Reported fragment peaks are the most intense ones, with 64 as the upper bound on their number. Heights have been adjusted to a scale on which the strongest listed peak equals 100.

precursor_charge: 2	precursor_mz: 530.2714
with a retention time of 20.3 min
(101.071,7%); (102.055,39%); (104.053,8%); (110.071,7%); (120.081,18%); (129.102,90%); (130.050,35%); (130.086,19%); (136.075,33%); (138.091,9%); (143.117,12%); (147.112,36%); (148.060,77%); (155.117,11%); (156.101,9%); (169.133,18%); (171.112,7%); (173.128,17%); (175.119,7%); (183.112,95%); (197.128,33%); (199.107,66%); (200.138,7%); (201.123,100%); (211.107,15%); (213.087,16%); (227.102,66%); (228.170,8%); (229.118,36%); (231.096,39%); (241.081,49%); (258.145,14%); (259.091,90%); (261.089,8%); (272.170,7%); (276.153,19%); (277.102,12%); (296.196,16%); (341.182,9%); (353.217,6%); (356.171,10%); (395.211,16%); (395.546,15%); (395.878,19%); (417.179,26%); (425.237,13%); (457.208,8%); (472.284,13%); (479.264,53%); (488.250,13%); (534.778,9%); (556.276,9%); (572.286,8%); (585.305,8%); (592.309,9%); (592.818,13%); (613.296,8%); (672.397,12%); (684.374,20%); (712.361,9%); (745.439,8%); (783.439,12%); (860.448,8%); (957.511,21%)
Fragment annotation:
y1: 148.06
y2: 277.10
y5: 572.29
b2: 228.17
b4: 488.25
b5: 585.31
b6: 684.37
b7: 783.44
y1-H2O: 130.05
y2-H2O: 259.09
imm(E): 102.06
imm(M): 104.05
Peptide: VKMEPVVEE
Confidence in the match: 0.99
Mods: none | Share of listed intensity explained: 22% | Cleavages seen: 6 of 8 | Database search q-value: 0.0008 | Source protein: Apolipoprotein A-I (APOA1, B5XBH3) | Position in protein: 159-167 | Taxon: Salmo salar | Residues the ladder does not order: V1-K2, M3-E4

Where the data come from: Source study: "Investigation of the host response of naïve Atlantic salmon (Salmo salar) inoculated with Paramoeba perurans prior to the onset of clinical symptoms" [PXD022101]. The sample was taken from Salmo salar. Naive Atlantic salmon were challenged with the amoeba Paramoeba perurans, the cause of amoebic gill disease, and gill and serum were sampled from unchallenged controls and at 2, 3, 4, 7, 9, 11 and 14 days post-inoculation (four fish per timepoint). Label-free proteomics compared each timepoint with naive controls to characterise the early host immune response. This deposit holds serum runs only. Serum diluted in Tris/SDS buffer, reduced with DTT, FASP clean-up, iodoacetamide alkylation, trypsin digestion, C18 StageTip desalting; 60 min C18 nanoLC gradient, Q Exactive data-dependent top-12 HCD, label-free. Sample details: material: blood serum. Digested with trypsin. Mass spectrometer: Q Exactive. Fragmentation method: HCD.